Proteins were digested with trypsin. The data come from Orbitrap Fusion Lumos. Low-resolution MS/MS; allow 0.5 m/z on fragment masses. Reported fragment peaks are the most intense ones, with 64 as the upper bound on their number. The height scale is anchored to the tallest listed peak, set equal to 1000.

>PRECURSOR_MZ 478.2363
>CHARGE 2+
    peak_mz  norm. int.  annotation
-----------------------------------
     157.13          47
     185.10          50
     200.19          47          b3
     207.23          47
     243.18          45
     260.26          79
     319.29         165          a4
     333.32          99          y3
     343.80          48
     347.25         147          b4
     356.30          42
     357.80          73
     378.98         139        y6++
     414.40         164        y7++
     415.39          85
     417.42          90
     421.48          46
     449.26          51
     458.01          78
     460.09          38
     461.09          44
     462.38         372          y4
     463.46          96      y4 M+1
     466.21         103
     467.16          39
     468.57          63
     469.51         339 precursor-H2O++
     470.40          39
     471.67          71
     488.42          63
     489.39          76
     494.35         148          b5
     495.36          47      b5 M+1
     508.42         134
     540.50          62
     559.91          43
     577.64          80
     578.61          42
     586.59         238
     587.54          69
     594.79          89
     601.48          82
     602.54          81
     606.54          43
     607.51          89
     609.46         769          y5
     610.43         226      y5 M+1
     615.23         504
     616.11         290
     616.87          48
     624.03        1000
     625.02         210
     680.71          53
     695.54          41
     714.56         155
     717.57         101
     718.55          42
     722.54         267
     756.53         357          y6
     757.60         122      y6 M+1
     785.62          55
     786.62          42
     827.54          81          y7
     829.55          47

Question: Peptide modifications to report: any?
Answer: Nope.

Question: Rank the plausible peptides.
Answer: AGAFFESAR (near certain)

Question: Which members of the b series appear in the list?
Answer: b3, b4 and b5.

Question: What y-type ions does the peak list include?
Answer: y3, y4, y5, y6 and y7.

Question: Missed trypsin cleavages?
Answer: No missed sites.

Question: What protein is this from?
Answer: V-type proton ATPase subunit a (SELMODRAFT_184043, D8SZB7), residues 133 to 141 (shared; other genes: 1).